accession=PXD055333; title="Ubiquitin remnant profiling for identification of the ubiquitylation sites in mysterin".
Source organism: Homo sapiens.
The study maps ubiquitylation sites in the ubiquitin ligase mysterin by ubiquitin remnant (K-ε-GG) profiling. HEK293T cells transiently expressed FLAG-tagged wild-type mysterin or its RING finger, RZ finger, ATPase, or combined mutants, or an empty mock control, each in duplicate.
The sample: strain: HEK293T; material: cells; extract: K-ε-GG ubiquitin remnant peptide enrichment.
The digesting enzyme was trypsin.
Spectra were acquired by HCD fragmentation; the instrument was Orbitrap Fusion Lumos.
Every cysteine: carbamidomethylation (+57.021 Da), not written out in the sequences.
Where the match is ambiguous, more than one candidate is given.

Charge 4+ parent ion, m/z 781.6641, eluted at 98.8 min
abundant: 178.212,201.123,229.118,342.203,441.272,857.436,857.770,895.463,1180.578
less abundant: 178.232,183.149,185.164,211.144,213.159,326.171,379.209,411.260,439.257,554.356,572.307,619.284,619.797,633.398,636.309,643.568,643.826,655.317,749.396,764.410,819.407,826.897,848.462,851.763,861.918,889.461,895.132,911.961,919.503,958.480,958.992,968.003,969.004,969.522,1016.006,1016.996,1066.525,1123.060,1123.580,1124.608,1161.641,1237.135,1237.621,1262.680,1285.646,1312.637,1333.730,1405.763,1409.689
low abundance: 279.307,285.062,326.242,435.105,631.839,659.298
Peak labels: 379.209 (y3), 636.309 (y5), 749.396 (y6), 848.462 (y7), 919.503 (y8), 1161.641 (y9), 1262.680 (y10), 631.839 (y10 2+), 1333.730 (y11), 958.480 (y17 2+), 1016.006 (y18 2+), 1066.525 (y19 2+), 1123.060 (y20 2+), 1180.578 (y21 2+), 1237.135 (y22 2+), 1285.646 (y23 2+), 857.436 (y23 3+), 895.132 (y24 3+), 229.118 (b2), 342.203 (b3), 441.272 (b4), 554.356 (b5), 619.284 (y5-NH3), 633.398 (b6-H2O), 201.123 (a2), 183.149 (internal LP-CO), 185.164 (internal LV-CO), 211.144 (internal LP), 213.159 (internal LV), 326.171 (internal PLD), 326.242 (internal ILV), 439.257 (internal LPLD), 857.770 (y23 3+ M+1), 895.463 (y24 3+ M+1)
Matches: {"DILVLPLDLTDTGSHEAATK(gg)AVLQEFGR": "high"}
Elemental formula: C137H223N37O46; Precursor mass error: +0.8 ppm; Share of listed intensity explained: 72%; Backbone bonds with an ion: 18 of 27; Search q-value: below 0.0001